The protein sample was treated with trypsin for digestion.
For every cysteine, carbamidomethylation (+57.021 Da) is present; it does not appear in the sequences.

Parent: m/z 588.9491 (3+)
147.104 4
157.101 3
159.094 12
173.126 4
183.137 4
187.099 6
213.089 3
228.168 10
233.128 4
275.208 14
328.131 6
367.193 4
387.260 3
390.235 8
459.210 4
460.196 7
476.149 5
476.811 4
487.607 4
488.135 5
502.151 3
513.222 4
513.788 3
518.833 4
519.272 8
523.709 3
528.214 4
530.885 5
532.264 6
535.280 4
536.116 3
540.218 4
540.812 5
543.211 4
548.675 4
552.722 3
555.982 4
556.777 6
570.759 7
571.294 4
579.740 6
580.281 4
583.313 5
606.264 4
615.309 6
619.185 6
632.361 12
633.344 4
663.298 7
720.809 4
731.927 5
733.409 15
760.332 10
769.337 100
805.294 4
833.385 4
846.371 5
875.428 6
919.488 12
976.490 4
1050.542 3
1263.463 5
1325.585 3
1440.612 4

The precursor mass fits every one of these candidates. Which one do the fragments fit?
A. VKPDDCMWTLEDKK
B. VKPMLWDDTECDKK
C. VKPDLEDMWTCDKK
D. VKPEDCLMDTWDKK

A = VKPDDCMWTLEDKK. The number of matched b and y ions is 13 for A, 7 for B, 9 for C and 7 for D.

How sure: 0.99
Explained peaks:
ion	m/z
b2	228.168
y2	275.208
y3	390.235
internal TLED	459.210
y4	519.272
internal PDDCM	619.185
y5	632.361
y10²⁺	663.298
y11²⁺	720.809
y6	733.409
y12-H2O²⁺	760.332
y12²⁺	769.337
y13²⁺	833.385
y7	919.488
y10	1325.585
y11	1440.612